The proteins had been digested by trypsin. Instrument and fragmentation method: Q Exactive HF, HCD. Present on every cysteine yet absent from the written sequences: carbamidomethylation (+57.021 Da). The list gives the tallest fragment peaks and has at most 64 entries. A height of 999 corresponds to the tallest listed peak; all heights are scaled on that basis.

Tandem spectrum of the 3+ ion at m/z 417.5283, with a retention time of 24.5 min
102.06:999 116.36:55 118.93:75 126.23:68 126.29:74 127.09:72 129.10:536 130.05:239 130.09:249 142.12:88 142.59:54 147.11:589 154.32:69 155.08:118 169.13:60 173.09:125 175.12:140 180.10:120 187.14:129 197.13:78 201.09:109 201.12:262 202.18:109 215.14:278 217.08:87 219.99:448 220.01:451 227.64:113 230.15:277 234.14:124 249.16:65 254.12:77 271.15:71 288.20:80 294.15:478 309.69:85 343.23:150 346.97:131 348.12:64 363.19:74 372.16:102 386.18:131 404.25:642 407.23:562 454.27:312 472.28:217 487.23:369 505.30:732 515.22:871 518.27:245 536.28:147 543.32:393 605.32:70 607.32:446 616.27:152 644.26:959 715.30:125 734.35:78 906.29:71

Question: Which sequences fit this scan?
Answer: NRDEEAELM(ox)K (prob. 99%)

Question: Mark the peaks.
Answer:
E immonium: 102.06
y1-H2O: 129.10
y1-NH3: 130.09
y1: 147.11
y2-CH4SO: 230.15
b2-NH3: 254.12
b2: 271.15
y2: 294.15
y3-CH4SO: 343.23
b3: 386.18
y3: 407.23
y4-CH4SO: 472.28
a4: 487.23
b4: 515.22
y4-H2O: 518.27
y4: 536.28
y5-CH4SO: 543.32
y5: 607.32
a5: 616.27
b5: 644.26
b6: 715.30

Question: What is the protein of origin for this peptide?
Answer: NADH dehydrogenase [ubiquinone] 1 alpha subcomplex subunit 13 (ND-B16.6, Q9W402), residues 94 to 103.

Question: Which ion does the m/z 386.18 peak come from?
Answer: The peak at m/z 386.18 is assigned to b3, which represents the first 3 residues (NRD), charge 1+.